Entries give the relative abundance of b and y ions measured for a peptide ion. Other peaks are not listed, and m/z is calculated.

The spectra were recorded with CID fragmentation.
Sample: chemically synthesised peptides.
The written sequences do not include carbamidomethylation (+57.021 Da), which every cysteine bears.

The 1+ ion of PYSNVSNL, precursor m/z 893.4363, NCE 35
561.267 / 100 [b_5], 762.342 / 37 [b_7], 648.299 / 27 [b_6], 462.198 / 25 [b_4], 633.320 / 12 [y_6]
348.155 / 10 [b_3], 546.288 / 5 [y_5], 796.384 / 4 [y_7], 261.123 / 3 [b_2], 333.177 / 3 [y_3]
432.245 / 3 [y_4]

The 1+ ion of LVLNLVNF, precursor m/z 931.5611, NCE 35
652.439 / 100 [b_6], 766.482 / 50 [b_7], 553.371 / 42 [b_5], 440.287 / 27 [b_4], 719.409 / 26 [y_6]
606.325 / 8 [y_5], 818.477 / 4 [y_7], 492.282 / 3 [y_4], 326.244 / 2 [b_3], 379.198 / 2 [y_3]

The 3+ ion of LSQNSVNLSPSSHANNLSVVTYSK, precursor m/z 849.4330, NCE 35
959.487 / 100 [y_18^2], 802.407 / 68 [y_15^2], 1009.021 / 50 [y_19^2], 1109.559 / 48 [y_21^2], 1052.537 / 37 [y_20^2]
783.425 / 31 [y_7], 902.465 / 29 [y_17^2], 1010.552 / 19 [y_9], 498.256 / 8 [y_4], 710.365 / 8 [y_13^2]
711.852 / 8 [b_14^2], 1173.588 / 8 [y_22^2], 1195.632 / 7 [y_11], 597.324 / 6 [y_5], 1124.595 / 6 [y_10]
743.368 / 5 [b_7], 943.484 / 5 [b_9], 1217.104 / 5 [y_23^2], 530.257 / 4 [b_5], 629.325 / 4 [b_6]
696.393 / 4 [y_6], 753.881 / 4 [y_14^2], 896.509 / 4 [y_8], 925.953 / 4 [b_18^2], 397.208 / 3 [y_3]
443.225 / 3 [b_4], 598.320 / 3 [y_11^2], 666.849 / 3 [y_12^2], 856.452 / 3 [b_8], 768.874 / 2 [b_15^2]
825.895 / 2 [b_16^2], 882.437 / 2 [b_17^2], 1157.077 / 2 [b_22^2], 1200.593 / 2 [b_23^2], 1214.601 / 2 [b_12]
1603.807 / 2 [y_15], 975.487 / 1 [b_19^2], 1075.545 / 1 [b_21^2], 1332.691 / 1 [y_12]

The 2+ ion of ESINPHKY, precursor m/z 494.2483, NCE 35
544.288 / 100 [y_4], 403.711 / 89 [b_7^2], 310.176 / 78 [y_2], 678.321 / 44 [b_6], 182.081 / 33 [y_1]
429.727 / 33 [y_7^2], 658.331 / 33 [y_5], 806.416 / 33 [b_7], 330.166 / 22 [b_3], 386.211 / 22 [y_6^2]
447.235 / 22 [y_3], 444.209 / 11 [b_4], 771.415 / 11 [y_6]

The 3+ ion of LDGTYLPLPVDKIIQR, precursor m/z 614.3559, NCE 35
727.940 / 100 [y_12^2], 806.975 / 82 [y_14^2], 589.866 / 77 [y_10^2], 646.408 / 58 [y_11^2], 864.488 / 18 [y_15^2]
778.464 / 8 [y_13^2], 229.118 / 7 [b_2], 387.187 / 6 [b_4], 663.335 / 6 [b_6], 550.251 / 5 [b_5]
484.798 / 3 [y_8^2], 286.140 / 2 [b_3]

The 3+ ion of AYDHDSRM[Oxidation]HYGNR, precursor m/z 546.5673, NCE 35
518.741 / 100 [y_8^2], 702.297 / 62 [y_11^2], 487.194 / 41 [b_4], 602.221 / 32 [b_5], 644.784 / 30 [y_10^2]
565.228 / 19 [b_9^2], 509.247 / 14 [y_4], 576.254 / 14 [y_9^2], 732.292 / 11 [b_12^2], 475.225 / 8 [y_7^2]
646.306 / 8 [y_5], 235.108 / 5 [b_2], 423.180 / 5 [b_7^2], 496.698 / 5 [b_8^2], 783.829 / 5 [y_12^2]
346.183 / 3 [y_3], 675.270 / 3 [b_11^2], 689.253 / 3 [b_6]

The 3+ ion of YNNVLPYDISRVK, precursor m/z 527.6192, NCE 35
652.372 / 100 [y_11^2], 545.816 / 48 [y_9^2], 709.394 / 28 [y_12^2], 595.351 / 21 [y_10^2], 489.314 / 20 [y_4]
278.114 / 16 [b_2], 491.225 / 9 [b_4], 392.156 / 5 [b_3], 701.362 / 5 [b_6], 301.703 / 3 [y_5^2]
602.398 / 2 [y_5], 604.309 / 2 [b_5], 717.425 / 2 [y_6], 977.541 / 2 [y_8]

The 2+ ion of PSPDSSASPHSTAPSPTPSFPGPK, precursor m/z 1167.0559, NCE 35
1111.578 / 100 [y_11], 1604.807 / 85 [y_16], 1075.013 / 59 [y_22^2], 1222.533 / 54 [b_13], 968.974 / 42 [y_20^2]
729.393 / 40 [y_7], 1182.615 / 30 [y_12], 1370.695 / 27 [y_14], 927.493 / 25 [y_9], 1283.663 / 22 [y_13]
1935.872 / 22 [b_20], 1151.496 / 18 [b_12], 398.240 / 17 [y_4], 963.417 / 15 [b_10], 1691.839 / 15 [y_17]
1050.449 / 12 [b_11], 1406.618 / 11 [b_15], 1507.754 / 10 [y_15], 1936.940 / 8 [y_20], 802.863 / 7 [b_17^2]
1014.525 / 7 [y_10], 1094.003 / 7 [b_23^2], 1118.529 / 7 [y_23^2], 1762.876 / 6 [y_18], 826.358 / 5 [b_9]
545.308 / 4 [y_5], 397.172 / 3 [b_4], 754.381 / 3 [y_15^2], 642.273 / 2 [b_7], 830.441 / 2 [y_8]
925.458 / 2 [y_19^2], 1016.966 / 2 [b_21^2], 1026.487 / 2 [y_21^2], 1045.477 / 2 [b_22^2], 1319.586 / 2 [b_14]
1788.803 / 2 [b_19], 1849.908 / 2 [y_19], 660.297 / 1 [b_14^2], 846.423 / 1 [y_17^2]

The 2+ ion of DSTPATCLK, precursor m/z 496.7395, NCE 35
689.365 / 100 [y_6], 345.186 / 36 [y_6^2], 395.710 / 25 [y_7^2], 304.114 / 9 [b_3], 790.413 / 9 [y_7]
521.275 / 4 [y_4], 203.066 / 2 [b_2], 420.228 / 2 [y_3], 592.312 / 2 [y_5], 846.366 / 2 [b_8]

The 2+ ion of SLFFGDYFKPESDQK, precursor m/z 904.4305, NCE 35
703.326 / 100 [y_6], 804.372 / 63 [y_13^2], 1533.690 / 53 [b_13], 730.838 / 43 [y_12^2], 978.489 / 40 [y_8]
831.421 / 39 [y_7], 1141.552 / 35 [y_9], 1313.601 / 33 [y_11], 977.440 / 17 [b_8], 477.230 / 15 [y_4]
1460.669 / 13 [y_12], 275.171 / 11 [y_2], 830.372 / 11 [b_7], 1256.579 / 11 [y_10], 1331.631 / 11 [b_11]
657.304 / 10 [y_11^2], 667.309 / 9 [b_6], 348.192 / 8 [b_3], 1105.535 / 8 [b_9], 1661.748 / 5 [b_14]
571.280 / 3 [y_9^2], 860.914 / 3 [y_14^2], 1607.738 / 3 [y_13], 390.198 / 2 [y_3], 495.260 / 2 [b_4]
606.273 / 2 [y_5], 628.793 / 2 [y_10^2], 767.348 / 2 [b_13^2], 1418.663 / 2 [b_12], 552.282 / 1 [b_5]
1202.588 / 1 [b_10]

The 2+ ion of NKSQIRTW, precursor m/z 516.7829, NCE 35
790.421 / 100 [y_6], 703.389 / 29 [y_5], 459.761 / 26 [y_7^2], 243.145 / 15 [b_2], 462.246 / 15 [y_3]
575.330 / 15 [y_4], 330.177 / 7 [b_3], 414.738 / 7 [b_7^2], 727.421 / 6 [b_6], 306.145 / 4 [y_2]
571.320 / 4 [b_5], 205.097 / 3 [y_1], 458.236 / 3 [b_4], 828.469 / 2 [b_7]

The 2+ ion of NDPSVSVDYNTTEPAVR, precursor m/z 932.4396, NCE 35
817.905 / 100 [y_15^2], 442.277 / 48 [y_4], 1351.649 / 47 [y_12], 1165.548 / 36 [y_10], 1422.602 / 19 [b_13]
887.458 / 16 [y_8], 1050.521 / 14 [y_9], 571.320 / 11 [y_5], 699.331 / 11 [b_7], 1264.617 / 11 [y_11]
773.415 / 10 [y_7], 672.367 / 8 [y_6], 513.230 / 7 [b_5], 814.358 / 7 [b_8], 977.421 / 6 [b_9]
600.262 / 5 [b_6], 875.418 / 5 [y_16^2], 1091.464 / 4 [b_10], 1192.512 / 3 [b_11], 1293.559 / 3 [b_12]
1450.717 / 3 [y_13], 1689.760 / 3 [b_16], 327.130 / 2 [b_3], 583.278 / 2 [y_10^2], 414.162 / 1 [b_4]
444.233 / 1 [y_8^2], 1634.802 / 1 [y_15]